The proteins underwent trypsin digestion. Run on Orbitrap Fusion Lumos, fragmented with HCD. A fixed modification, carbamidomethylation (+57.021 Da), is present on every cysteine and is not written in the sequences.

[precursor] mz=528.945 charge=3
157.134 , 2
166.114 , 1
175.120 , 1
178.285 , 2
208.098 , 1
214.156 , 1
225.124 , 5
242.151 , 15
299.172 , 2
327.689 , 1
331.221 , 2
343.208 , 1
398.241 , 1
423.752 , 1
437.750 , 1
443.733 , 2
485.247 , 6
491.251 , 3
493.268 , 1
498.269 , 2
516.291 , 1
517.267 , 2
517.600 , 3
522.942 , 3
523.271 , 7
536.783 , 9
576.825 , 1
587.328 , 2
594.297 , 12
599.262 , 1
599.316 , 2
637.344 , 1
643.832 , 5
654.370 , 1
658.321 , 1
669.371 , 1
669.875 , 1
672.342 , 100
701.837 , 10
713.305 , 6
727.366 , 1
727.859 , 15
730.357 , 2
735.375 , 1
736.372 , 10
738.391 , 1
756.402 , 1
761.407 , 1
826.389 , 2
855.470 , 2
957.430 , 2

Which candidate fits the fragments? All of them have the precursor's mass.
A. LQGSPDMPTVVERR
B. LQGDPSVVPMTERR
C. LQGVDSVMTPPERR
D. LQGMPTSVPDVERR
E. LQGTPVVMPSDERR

Best fit: C
Matched b and y ions per candidate: 9 for A, 8 for B, 15 for C, 8 for D and 8 for E.

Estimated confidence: 0.99
What each peak is: [(166.114, "y2++"), (175.120, "y1+"), (214.156, "a2+"), (225.124, "b2-NH3+"), (242.151, "b2+"), (299.172, "b3+"), (327.689, "y5++"), (331.221, "y2+"), (398.241, "b4+"), (443.733, "y7++"), (491.251, "y13+++"), (493.268, "y8++"), (522.942, "p-H2O+++"), (523.271, "p-NH3+++"), (536.783, "y9++"), (594.297, "y10++"), (637.344, "y5-NH3+"), (643.832, "y11++"), (654.370, "y5+"), (672.342, "y12++"), (727.366, "y13-H2O++"), (727.859, "y13-NH3++"), (736.372, "y13++"), (738.391, "y6-NH3+")]